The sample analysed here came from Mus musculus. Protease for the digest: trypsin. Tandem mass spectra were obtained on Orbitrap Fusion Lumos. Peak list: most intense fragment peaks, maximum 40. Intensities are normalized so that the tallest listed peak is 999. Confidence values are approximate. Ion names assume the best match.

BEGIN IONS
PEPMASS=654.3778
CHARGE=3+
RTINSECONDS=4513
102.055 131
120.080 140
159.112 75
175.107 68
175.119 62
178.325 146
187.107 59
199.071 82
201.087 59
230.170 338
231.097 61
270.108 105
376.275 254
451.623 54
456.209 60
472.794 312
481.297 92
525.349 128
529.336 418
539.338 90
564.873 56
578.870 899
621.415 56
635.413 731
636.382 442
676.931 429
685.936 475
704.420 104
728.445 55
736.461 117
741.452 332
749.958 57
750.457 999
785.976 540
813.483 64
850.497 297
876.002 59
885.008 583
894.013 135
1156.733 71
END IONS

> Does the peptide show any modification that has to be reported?
Yes, it has a TMT 6/10/11-plex tag on the N-terminus and a TMT 6/10/11-plex tag on K3.

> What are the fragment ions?
mz,ion
175.107,y2+ +VG
472.794,b4++
529.336,b5++ +I
1156.733,b6+ +V
578.870,b6++
635.413,b7++ +L
685.936,b8++ +T
750.457,b9++ +E
785.976,b10++ +A
850.497,b11++ +E
894.013,b12++ +S
676.931,b8-H2O++
741.452,b9-H2O++
885.008,b12-H2O++
159.112,int(SV-CO)
187.107,int(SV)
201.087,int(EA)
231.097,int(TE)
102.055,immonium E
230.170,cleaved tag

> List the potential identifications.
  [TMT6plex]-EIK[TMT6plex]DIVLTEAESVG, probability 0.99

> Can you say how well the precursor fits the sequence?
The calculated m/z comes out at 654.3784, for an error of -0.9 ppm.

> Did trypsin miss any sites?
1, on the C-terminal side of K3.